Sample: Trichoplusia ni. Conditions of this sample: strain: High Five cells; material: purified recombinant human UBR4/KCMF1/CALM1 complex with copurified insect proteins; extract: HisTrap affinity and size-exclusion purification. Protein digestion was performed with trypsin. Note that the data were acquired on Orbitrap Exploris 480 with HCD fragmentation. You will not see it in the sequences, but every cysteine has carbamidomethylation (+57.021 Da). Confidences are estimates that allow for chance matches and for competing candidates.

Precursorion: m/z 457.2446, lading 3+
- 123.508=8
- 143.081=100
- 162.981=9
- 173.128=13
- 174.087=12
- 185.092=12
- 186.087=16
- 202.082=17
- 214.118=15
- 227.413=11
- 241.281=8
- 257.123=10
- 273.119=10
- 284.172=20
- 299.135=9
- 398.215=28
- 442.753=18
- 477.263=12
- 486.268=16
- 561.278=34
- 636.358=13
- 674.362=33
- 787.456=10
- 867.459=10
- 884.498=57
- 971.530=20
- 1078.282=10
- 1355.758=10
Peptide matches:
1. AAAANSPLLYNHK (firm, 99%)
Modifications: none | Molecular formula: C61H96N18O18 | Calculated mass: 1368.7150 Da | Mass error: -2.2 ppm | Intensity explained: 81% | Source protein: RING-type E3 ubiquitin transferase (LOC113504533, A0A7E5WPM6) | Protein positions: 469-481 | Taxon: Trichoplusia ni | Order not shown by the fragments: A4-N5, P7-L8, H12-K13
What each peak is: {"143.081": "b(2)", "174.087": "internal NS-CO", "185.092": "internal SP", "186.087": "internal AN", "202.082": "internal NS", "214.118": "b(3)", "257.123": "internal AAN", "273.119": "internal ANS", "284.172": "y(2)", "299.135": "internal NSP", "398.215": "y(3)", "442.753": "y(7)++", "477.263": "y(8)-H2O++", "486.268": "y(8)++", "561.278": "y(4)", "674.362": "y(5)", "884.498": "y(7)", "971.530": "y(8)"}